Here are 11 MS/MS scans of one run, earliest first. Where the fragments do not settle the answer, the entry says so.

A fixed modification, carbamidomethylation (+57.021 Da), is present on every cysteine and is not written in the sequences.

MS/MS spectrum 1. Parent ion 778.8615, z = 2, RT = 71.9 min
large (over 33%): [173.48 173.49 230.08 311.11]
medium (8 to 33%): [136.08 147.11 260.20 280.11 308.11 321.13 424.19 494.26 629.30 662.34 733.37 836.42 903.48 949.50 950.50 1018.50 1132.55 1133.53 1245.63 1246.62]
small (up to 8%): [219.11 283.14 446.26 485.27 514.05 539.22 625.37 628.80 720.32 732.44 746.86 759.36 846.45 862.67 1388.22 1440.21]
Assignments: y1 +K 147.11, y2 +I 260.20, y4 +AD 446.26, y6 +SE 662.34, y7 +A 733.37, y8 +L 846.45, y9 +G 903.48, y10 +N(deam) 1018.50, y11 +D 1133.53, y12 +I 1246.62, b2 +YM(ox) 311.11, b3 +I 424.19, b4 +D 539.22, precursor-CH4SO 2+ 746.86, immonium Y 136.08
Top hit: YM(ox)IDN(deam)GLASEADIK 99%
Modified residues: oxidation on M2 and deamidation on N5
Organism: Chlamydomonas reinhardtii

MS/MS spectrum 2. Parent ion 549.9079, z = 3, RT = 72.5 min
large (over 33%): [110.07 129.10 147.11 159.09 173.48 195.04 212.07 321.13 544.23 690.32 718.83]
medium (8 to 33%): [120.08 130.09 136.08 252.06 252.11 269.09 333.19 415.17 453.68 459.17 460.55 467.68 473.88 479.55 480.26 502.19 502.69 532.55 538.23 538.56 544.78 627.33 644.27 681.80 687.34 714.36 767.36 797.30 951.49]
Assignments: y1 +K 147.11, y2 +W 333.19, y3 +F 480.26, y4 +F 627.33, y5 +S 714.36, y11 2+ 690.32, y11 3+ 460.55, y12 2+ +G 718.83, y12 3+ 479.55, b2 +N(-nh3)N 212.07, b3 +G 269.09, b8 797.30, b9 2+ +H 467.68, y1-H2O 129.10, y1-NH3 130.09, y11-NH3 2+ 681.80, b2-NH3 195.04, b3-NH3 252.06, b9-NH3 2+ 459.17, b10-H2O 2+ 502.19, b10-NH3 2+ 502.69, precursor-NH3 3+ 544.23, int NH 252.11, int HYN 415.17, immonium H 110.07, immonium F 120.08, immonium Y 136.08, immonium W 159.09
Top hit: N(-nh3)NGGGHYNHSFFWK 35%; alternatively NN(-nh3)GGGHYNHSFFWK 35%

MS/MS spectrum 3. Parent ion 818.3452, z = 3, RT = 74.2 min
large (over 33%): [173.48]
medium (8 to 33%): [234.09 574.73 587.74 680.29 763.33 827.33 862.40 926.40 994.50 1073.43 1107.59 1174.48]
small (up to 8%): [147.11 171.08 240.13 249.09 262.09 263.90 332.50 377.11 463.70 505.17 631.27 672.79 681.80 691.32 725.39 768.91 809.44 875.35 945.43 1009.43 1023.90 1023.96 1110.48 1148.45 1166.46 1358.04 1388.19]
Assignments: y1 +K 147.11, y7 827.33, y8 +V 926.40, y8 2+ 463.70, y9 +M(ox) 1073.43, y10 +T 1174.48, y10 2+ 587.74, b2 +CT 262.09, b3 +D 377.11, b4 +Q 505.17, b11 1166.46, y9-CH4SO 1009.43, y10-CH4SO 1110.48, b8-H2O 875.35, b11-H2O 1148.45, a2 234.09
Top hit: CTDQSTSIDASLTM(ox)VMGDDM(diox)VK 20%; alternatively CTDQSTSIDASLTM(ox)VM(diox)GDDMVK 15%

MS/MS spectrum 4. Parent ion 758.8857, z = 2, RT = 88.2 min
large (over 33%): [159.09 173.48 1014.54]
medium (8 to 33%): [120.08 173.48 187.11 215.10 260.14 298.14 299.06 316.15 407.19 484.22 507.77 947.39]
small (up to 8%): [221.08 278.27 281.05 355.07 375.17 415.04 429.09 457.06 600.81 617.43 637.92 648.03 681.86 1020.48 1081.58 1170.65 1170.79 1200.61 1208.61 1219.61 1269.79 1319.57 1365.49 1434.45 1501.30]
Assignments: y4 407.19, y10 1014.54, y10 2+ 507.77, y11 +W 1200.61, y11 2+ 600.81, b2 +DV 215.10, b3 +T 316.15, b3-H2O 298.14, b4-H2O 484.22, a2 187.11, immonium W 159.09
Top hit: DVTWPSGRPLPAGY picked at isotope +1 80%

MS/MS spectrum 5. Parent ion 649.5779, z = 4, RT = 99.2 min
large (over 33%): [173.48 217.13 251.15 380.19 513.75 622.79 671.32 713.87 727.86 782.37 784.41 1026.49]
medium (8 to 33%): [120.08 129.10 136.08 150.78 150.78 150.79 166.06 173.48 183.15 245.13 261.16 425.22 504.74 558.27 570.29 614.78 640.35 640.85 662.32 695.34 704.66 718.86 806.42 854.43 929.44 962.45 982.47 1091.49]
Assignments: y2 +NK 261.16, y6 695.34, y7 +S 782.37, y8 +F 929.44, y9 +P 1026.49, y9 2+ 513.75, y10 2+ +I 570.29, b2 +IH 251.15, b3 +E 380.19, b10 2+ 558.27, b11 2+ +E 622.79, b12 2+ +P 671.32, b13 2+ +I 727.86, b14 2+ +I 784.41, y1-H2O 129.10, y9-H2O 2+ 504.74, b12-H2O 2+ 662.32, b13-H2O 2+ 718.86, int PF-CO 217.13, int PF 245.13, immonium F 120.08
Top hit: IHEWVQAHGGEPIIPFSASFENK picked at isotope +2 99%
Modified residues: none
Organism: Chlamydomonas reinhardtii

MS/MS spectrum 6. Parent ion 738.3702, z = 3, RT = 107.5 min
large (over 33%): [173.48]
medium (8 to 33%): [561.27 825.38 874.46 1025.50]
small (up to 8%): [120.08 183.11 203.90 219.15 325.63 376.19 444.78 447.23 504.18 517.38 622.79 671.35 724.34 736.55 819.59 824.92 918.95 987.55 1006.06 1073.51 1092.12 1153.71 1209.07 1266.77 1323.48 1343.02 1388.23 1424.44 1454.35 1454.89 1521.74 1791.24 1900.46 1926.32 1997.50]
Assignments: y4 447.23, y5 +N 561.27, y6 +Y 724.34, y7 +T 825.38, y9 +SL 1025.50, b11 1073.51, immonium F 120.08
Top hit: FGPLMNEGGAVISLTYNASNR picked at isotope +2 90%
Modified residues: none
Organism: Chlamydomonas reinhardtii

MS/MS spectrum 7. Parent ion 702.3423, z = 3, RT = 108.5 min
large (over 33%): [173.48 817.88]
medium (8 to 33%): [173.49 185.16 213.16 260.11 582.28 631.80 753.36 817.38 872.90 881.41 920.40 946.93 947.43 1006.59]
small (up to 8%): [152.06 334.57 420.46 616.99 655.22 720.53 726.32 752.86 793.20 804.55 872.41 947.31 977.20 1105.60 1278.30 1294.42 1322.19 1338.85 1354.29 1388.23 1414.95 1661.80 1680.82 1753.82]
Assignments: y5 726.32, y7 +GH 920.40, y10 2+ +TQL 631.80, y12 2+ +LE 752.86, y13 2+ +E 817.38, y14 2+ +Q 881.41, y15 2+ +M 946.93, b2 +VL 213.16, y14-H2O 2+ 872.41, y14-NH3 2+ 872.90, a2 185.16, y15 2+ isotope 947.43
Top hit: VLMQELETQLGHGW(diox)FER 35%

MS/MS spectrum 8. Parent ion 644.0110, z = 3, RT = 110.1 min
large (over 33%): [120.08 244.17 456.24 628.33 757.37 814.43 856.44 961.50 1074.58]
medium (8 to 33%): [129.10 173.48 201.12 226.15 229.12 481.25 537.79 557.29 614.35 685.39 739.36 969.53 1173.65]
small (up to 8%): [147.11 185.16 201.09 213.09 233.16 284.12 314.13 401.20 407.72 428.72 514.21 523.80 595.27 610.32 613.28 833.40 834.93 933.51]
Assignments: y1 +K 147.11, y2 +P 244.17, y4 +PD 456.24, y5 +T 557.29, y6 +A 628.33, y7 +E 757.37, y8 +V 856.44, y8 2+ 428.72, y9 +L 969.53, b6 614.35, b7 +A 685.39, b8 +E 814.43, b8 2+ 407.72, b9 +F 961.50, b9 2+ 481.25, b10 +L 1074.58, b10 2+ 537.79, b11 +V 1173.65, y1-H2O 129.10, y2-H2O 226.15, y6-H2O 610.32, y7-H2O 739.36, b16-H2O 2+ 834.93, a9 933.51, int AE 201.09, int SL 201.12, int PD 213.09, int VE 229.12, int TPD 314.13, int SLAE 401.20, immonium F 120.08
Top hit: KIGDSLAEFLVEATPDPK 99%
Modified residues: none

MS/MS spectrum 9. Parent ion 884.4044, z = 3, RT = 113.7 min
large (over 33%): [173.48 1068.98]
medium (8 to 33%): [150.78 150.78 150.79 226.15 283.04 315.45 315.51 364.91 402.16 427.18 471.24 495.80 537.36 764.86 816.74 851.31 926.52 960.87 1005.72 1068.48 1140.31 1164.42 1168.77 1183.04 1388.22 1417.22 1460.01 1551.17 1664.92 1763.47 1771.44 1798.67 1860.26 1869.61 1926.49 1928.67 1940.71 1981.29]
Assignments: y18 2+ 1068.48, b4 402.16, y18 2+ isotope 1068.98
Top hit: TGQDIPDDVVM(ox)EICQHSNFLGMK picked at isotope +1 30%; alternatively TGQDIPDDVVMEICQHSNFLGM(ox)K picked at isotope +1 25%

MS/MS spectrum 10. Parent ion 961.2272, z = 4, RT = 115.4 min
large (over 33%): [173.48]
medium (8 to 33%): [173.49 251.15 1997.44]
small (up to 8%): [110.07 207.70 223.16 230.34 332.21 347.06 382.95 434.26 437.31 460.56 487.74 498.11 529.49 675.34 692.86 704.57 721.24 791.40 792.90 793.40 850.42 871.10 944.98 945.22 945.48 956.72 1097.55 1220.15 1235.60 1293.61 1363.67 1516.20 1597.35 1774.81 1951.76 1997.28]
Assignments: b2 +HL 251.15, b8 2+ 434.26, b13 2+ 692.86, b15 2+ +AE 792.90, b16 2+ +D 850.42, b3-H2O 332.21, a2 223.16, immonium H 110.07, b15 2+ isotope 793.40
Top hit: HLVIPHLGASTEEAEDNSAAM(ox)AAETVKDFLETGTIR picked at isotope +2 60%

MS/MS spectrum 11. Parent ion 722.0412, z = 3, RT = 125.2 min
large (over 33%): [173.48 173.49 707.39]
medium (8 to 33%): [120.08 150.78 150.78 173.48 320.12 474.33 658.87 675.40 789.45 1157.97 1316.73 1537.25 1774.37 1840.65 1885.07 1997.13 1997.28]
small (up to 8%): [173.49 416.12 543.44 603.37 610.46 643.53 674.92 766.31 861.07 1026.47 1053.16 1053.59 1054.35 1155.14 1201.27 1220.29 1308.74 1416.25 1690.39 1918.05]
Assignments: y4 474.33, y5 +E 603.37, y6 +W 789.45, y11 1316.73, y11 2+ 658.87, y12 2+ +P 707.39, b3 +GDF 320.12, y12-CH4SO 2+ 675.40, immonium F 120.08
Top hit: GDFLESTPPM(ox)LGIWETLLK picked at isotope +1 90%
Modified residues: oxidation on M10
Organism: Chlamydomonas reinhardtii

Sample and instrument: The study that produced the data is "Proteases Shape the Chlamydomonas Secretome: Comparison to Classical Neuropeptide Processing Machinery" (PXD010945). Taxon: Chlamydomonas reinhardtii. Conditions of this sample: material: soluble secretome of mating gametes; extract: SDS-PAGE gel slice, tryptic digest. Digestion of the proteins employed trypsin. Acquisition details: instrument Orbitrap Fusion, fragmentation HCD.